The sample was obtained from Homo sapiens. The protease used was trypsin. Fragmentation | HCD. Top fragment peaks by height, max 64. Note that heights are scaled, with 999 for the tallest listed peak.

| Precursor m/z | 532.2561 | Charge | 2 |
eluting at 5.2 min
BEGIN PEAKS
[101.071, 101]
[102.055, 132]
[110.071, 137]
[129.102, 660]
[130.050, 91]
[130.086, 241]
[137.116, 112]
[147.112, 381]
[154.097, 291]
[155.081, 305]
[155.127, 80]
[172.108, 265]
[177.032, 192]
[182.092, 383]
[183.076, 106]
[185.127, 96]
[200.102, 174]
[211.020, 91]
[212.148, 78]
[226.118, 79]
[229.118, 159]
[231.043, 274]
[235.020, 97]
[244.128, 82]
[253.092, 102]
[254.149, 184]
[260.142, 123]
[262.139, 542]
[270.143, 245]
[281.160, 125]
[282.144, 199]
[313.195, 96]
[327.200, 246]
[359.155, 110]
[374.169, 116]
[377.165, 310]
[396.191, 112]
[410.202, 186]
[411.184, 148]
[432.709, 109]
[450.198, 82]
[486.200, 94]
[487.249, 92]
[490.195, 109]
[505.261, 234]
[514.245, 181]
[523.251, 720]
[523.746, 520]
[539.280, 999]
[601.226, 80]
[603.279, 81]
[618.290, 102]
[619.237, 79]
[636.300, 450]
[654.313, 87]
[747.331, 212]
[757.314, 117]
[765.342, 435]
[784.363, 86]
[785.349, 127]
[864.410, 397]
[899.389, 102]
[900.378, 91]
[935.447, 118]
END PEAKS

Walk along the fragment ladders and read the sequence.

Precursor record: m/z 532.2561 | charge 2+ | neutral mass 1062.498 Da.

y series read C-terminus first; origin at water plus a proton (19.018):
y1 147.112: +128.094 = K
y2 262.139: +115.027 = D
y3 377.165: +115.026 = tentatively D
y4 505.261: +128.096 = K
y5 636.300: +131.039 = M
y6 765.342: +129.042 = E
y7 864.410: +99.068 = V
y8 935.447: +71.037 = A
Delta (MH+ - last y): 128.06 = Q

Result: QAVEMK<115.026>DK, incomplete where a mass is shown.

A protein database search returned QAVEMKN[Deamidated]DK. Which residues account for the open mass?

- N[Deamidated]: calculated 115.027, observed 115.026
The peptide's calculated mass is 1062.502 Da.

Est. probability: 99%
Peak assignments:
* 101.071 = a1
* 102.055 = imm. E
* 129.102 = y1-H2O
* 130.086 = y1-NH3
* 147.112 = y1
* 172.108 = a2
* 182.092 = b2-H2O
* 183.076 = b2-NH3
* 200.102 = b2
* 229.118 = int(VE)
* 244.128 = y2-H2O
* 260.142 = int(MK)
* 262.139 = y2
* 281.160 = b3-H2O
* 282.144 = b3-NH3
* 359.155 = y3-H2O
* 374.169 = y6-H2O²⁺
* 377.165 = y3
* 410.202 = b4-H2O
* 411.184 = b4-NH3
* 432.709 = y7²⁺
* 450.198 = b8-H2O²⁺
* 487.249 = y4-H2O
* 490.195 = int(MKN[Deamidated]D)
* 505.261 = y4
* 523.251 = parent-H2O²⁺
* 523.746 = parent-NH3²⁺
* 618.290 = y5-H2O
* 636.300 = y5
* 747.331 = y6-H2O
* 765.342 = y6
* 784.363 = b7-H2O
* 785.349 = b7-NH3
* 864.410 = y7
* 899.389 = b8-H2O
* 900.378 = b8-NH3
* 935.447 = y8